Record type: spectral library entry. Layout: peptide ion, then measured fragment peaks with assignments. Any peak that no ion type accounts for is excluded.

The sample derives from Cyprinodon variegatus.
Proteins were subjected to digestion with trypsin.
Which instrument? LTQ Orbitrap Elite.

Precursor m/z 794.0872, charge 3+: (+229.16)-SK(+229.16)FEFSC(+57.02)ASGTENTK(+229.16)
120.081 38 imm. F
133.043 44 imm. C(cam)
230.170 802 tag ion
317.202 64 b1
337.734 62 b2²⁺
376.276 269 y1
411.268 45 b3²⁺
477.323 206 y2
574.338 40 y3-NH3
591.367 287 y3
674.459 85 b2
720.408 189 y4
742.886 50 b9-H2O²⁺
780.402 51 b10²⁺
821.453 100 y5
878.479 189 y6
922.572 369 a4
950.570 694 b4
965.506 201 y7
1036.549 89 y8
1069.642 405 a5
1097.632 333 b5
1184.669 505 b6
1316.707 999 a7
1326.684 60 b7-H2O
1344.689 472 b7
1387.737 140 a8
1415.739 148 b8
1474.770 76 a9
1502.776 45 b9
1503.779 51 b9 M+1
1541.774 67 b10-H2O
1632.839 62 a11
1660.837 73 b11
Match confidence: 0.99

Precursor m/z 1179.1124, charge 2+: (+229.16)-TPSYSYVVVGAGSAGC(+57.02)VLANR
136.076 130 imm. Y
175.119 269 y1
185.093 103 PS internal
230.170 999 tag ion
272.136 122 y2-NH3
289.163 74 y2
303.223 513 a1
331.218 530 b1
435.187 162 PSYS internal
473.284 93 y4
515.303 185 b3
598.250 141 PSYSY internal
650.372 102 a4
678.368 100 b4
697.319 92 PSYSYV internal
765.399 161 b5
860.442 79 y8
900.466 79 a6
928.462 354 b6
1004.486 90 y10
1027.534 271 b7
1126.586 142 b8
1132.553 389 y12
1231.624 264 y13
1330.689 201 y14
1429.745 95 y15
1592.815 87 y16
1679.837 161 y17
1842.906 86 y18
Match confidence: 0.99

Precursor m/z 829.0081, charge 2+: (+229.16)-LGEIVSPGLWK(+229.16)
159.092 78 imm. W
230.170 999 tag ion
242.114 60 SPG internal
268.166 87 PGL internal
300.155 68 GEI internal
315.259 194 a1
343.254 195 b1
355.199 19 SPGL internal
376.276 310 y1
400.276 140 b2
501.323 281 a3
529.318 847 b3
545.329 19 y2-NH3
562.355 292 y2
614.407 200 a4
642.402 485 b4
675.442 53 y3
713.477 82 a5
732.461 89 y4
741.471 338 b5
810.489 47 b6-H2O
916.544 193 y6
982.577 98 b8
1015.614 71 y7
1067.661 48 a9
1095.661 47 b9
1128.694 18 y8
Match confidence: 0.99